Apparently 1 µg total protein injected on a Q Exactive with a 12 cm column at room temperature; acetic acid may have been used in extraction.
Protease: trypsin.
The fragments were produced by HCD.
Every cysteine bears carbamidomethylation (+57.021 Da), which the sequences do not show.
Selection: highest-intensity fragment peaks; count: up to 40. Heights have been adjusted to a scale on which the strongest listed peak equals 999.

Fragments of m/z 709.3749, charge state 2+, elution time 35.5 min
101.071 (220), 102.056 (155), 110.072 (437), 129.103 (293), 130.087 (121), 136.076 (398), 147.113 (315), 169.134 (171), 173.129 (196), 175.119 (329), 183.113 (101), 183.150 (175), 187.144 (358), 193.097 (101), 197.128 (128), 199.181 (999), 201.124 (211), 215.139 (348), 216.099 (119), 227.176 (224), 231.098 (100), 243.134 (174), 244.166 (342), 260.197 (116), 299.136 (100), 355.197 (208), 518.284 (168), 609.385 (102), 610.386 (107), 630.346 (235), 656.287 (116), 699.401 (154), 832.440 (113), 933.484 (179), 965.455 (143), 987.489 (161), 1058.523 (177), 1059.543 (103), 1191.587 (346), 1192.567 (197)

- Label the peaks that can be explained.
  102.06 -> immonium E, 129.10 -> y1-H2O, 130.09 -> y1-NH3, 147.11 -> y1, 199.18 -> a2, 227.18 -> b2, 260.20 -> y2, 518.28 -> y4, 832.44 -> y7, 933.48 -> y8, 1191.59 -> y10

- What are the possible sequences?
  LIEETNTVEELK - 99%

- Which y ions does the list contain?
  y1, y2, y4, y7, y8 and y10.

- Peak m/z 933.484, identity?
  m/z 933.484 is y8: the last 8 residues (TNTVEELK), charge 1+.

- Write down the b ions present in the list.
  b2.

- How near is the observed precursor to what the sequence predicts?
  Compared with the calculated m/z (709.3747), the error amounts to +0.3 ppm.